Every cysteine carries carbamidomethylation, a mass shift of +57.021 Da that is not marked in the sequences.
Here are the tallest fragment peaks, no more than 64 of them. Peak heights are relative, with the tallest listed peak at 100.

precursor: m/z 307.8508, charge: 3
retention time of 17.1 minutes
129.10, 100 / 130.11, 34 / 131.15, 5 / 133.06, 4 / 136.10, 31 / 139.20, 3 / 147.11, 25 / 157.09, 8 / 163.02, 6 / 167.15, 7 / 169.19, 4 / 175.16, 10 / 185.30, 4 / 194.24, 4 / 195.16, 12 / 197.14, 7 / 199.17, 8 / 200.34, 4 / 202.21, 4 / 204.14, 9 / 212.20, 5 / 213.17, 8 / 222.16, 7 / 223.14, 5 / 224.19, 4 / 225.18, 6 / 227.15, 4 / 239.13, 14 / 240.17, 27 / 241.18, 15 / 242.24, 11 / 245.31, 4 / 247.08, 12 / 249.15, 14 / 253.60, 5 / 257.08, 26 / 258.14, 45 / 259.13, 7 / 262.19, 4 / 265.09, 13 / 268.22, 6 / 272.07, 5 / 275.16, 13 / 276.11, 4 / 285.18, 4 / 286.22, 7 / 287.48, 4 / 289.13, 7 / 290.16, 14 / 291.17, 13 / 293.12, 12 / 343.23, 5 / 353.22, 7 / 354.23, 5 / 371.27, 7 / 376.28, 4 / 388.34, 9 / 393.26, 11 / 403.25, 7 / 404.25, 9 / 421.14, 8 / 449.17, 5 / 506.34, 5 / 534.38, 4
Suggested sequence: IKEYIQK
Confidence in the match: highly likely, 90%
Modifications: none; Calculated monoisotopic mass: 920.5331 Da; Precursor mass error: -2.8 ppm; Share of listed intensity explained: 36%; Bond coverage: 2 of 6; Observed mass: 920.531 Da; Order not fixed by the main ion series: I1-I5
Matched peaks: y_1 (147.11), y_2 (275.16), y_1-H2O (129.10), y_2-H2O (257.08), y_2-NH3 (258.14), y_3 or b_6^2+ (388.34), immonium Y (136.10)

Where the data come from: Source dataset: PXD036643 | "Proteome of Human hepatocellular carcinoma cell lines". Origin (species): Homo sapiens. Proteomic profiling of nine commonly used hepatocellular carcinoma cell lines, with each cell line's digest fractionated by high-pH reversed-phase chromatography into six fractions and analysed by data-dependent LC-MS/MS. The aim is a proteome overview of the cell lines and a spectral library for DIA quantification. The runs here are the six fractions of one replicate of the HCCLM3 cell line. Sample details: run type: fraction series; strain: HCCLM3; material: cultured cells; health: hepatocellular carcinoma; medium: DMEM with 10% fetal bovine serum; extract: whole-cell lysate tryptic peptides, high-pH reversed-phase fractionated; fraction: 4. Peptides were produced with trypsin as the protease. Spectra were recorded on Q Exactive HF using HCD fragmentation. The fragment scans are low resolution (about ±0.5 m/z).